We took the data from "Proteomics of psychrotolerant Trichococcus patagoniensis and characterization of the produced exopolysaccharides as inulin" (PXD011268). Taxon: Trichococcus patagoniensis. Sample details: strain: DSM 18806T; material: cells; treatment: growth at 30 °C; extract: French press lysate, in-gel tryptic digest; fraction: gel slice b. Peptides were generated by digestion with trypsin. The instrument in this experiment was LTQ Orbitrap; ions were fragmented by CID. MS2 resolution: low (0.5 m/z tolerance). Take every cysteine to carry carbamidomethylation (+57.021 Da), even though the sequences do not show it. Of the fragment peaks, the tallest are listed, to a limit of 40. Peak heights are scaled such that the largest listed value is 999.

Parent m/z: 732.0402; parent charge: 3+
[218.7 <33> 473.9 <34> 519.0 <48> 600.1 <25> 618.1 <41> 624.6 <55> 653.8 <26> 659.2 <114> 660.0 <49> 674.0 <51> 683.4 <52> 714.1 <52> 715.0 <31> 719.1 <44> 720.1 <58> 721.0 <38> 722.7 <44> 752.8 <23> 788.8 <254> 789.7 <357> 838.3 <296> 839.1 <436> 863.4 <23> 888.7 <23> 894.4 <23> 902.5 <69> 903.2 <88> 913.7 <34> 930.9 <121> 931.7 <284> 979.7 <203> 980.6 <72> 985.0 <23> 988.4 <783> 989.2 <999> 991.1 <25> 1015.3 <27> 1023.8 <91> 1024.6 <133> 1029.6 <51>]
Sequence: FADGQVTEVTAEKGEDTIKR [confident]
Modified residues: none
Monoisotopic mass: 2193.0913 Da
Intensity explained: 37%
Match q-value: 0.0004
Organism: Trichococcus patagoniensis
Observed mass: 2193.099 Da
Order not fixed by the main ion series: E8-E12, K13-R20
Matched peaks: y_8++ at 473.9, y_14++ at 788.8, y_15++ at 838.3, y_16++ at 902.5, y_17++ at 930.9, y_18++ at 988.4, y_19++ at 1023.8, b_6+ at 618.1, b_7+ at 719.1, y_18-H2O++ at 979.7